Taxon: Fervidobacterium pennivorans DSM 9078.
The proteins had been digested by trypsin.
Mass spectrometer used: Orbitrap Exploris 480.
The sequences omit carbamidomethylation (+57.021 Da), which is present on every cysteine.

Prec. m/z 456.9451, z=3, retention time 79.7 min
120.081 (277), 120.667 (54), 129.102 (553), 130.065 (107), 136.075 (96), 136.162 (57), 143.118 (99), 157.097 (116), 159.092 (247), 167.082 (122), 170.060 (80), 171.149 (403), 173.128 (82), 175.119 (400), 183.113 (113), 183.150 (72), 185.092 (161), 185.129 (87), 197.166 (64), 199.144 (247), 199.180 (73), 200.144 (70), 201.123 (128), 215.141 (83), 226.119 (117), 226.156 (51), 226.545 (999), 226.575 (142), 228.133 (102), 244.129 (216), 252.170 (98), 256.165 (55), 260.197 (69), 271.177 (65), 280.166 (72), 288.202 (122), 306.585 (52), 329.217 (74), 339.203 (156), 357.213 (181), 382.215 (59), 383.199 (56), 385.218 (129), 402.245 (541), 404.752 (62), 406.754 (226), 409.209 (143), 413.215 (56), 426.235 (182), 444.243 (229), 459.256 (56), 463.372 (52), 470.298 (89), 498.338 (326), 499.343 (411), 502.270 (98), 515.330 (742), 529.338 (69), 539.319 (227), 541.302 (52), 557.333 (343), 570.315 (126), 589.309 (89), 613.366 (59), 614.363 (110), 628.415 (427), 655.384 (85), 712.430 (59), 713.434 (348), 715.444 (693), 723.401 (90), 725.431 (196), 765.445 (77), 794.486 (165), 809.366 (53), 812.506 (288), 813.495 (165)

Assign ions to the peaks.
y1 +R: 175.12
y2 +L: 288.20
y3 +N: 402.25
y4 +I: 515.33
y5 +L: 628.42
y6 +S: 715.44
y7 +P: 812.51
y7^2: 406.75
b2 +DK: 244.13
b3 +I: 357.21
b4 +S: 444.24
b5 +I: 557.33
y2-NH3: 271.18
y3-NH3: 385.22
y7-H2O: 794.49
b2-H2O: 226.12
b3-H2O: 339.20
b4-H2O: 426.24
b5-H2O: 539.32
b7-H2O: 723.40
a3: 329.22
a5: 529.34
internal-PS-CO: 157.10
internal-PS-H2O: 167.08
internal-IS-CO: 173.13
internal-IS-H2O: 183.11
internal-PS: 185.09
internal-IS: 201.12
internal-IN: 228.13

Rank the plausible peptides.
{"DKISIPSLINLR": "very high"}

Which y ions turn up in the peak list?
y1, y2, y3, y4, y5, y6 and y7.